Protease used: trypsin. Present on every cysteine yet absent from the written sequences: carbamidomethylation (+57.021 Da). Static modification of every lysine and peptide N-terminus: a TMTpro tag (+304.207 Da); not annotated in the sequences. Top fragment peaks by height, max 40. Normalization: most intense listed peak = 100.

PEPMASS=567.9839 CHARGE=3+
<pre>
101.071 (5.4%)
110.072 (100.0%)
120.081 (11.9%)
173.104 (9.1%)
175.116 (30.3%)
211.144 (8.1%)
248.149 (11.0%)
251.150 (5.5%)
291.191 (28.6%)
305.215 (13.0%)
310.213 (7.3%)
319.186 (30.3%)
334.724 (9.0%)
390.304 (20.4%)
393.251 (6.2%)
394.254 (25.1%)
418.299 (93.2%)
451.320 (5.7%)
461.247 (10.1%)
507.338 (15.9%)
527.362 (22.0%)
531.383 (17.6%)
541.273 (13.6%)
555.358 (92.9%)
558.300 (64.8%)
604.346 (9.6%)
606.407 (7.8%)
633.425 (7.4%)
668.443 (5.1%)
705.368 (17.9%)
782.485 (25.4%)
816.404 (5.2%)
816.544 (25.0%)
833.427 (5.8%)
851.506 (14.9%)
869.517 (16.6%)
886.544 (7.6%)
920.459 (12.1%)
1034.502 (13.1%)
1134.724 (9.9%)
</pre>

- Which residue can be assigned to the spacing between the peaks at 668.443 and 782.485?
  Between the peaks lies a gap of 114.042, matching asparagine (N), for which the residue mass is 114.043.

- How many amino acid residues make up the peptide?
  It contains 12 residues.

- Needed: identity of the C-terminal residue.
  Arginine, written R.

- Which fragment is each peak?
  y4+ 461.25
y5+ 558.30
y6+ 705.37
y7+ 833.43
y8+ 920.46
y9+ 1034.50
b1+ 418.30
b2+ 555.36
b3+ 668.44
b3++ 334.72
b4+ 782.49
b5+ 869.52
y5-NH3+ 541.27
y7-NH3+ 816.40
b5-H2O+ 851.51
a1+ 390.30
a2+ 527.36
int HL 251.15
imm. Q 101.07
imm. H 110.07
imm. F 120.08
intact tag 305.22

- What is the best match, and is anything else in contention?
  IHLNSQFPGTQR (secure)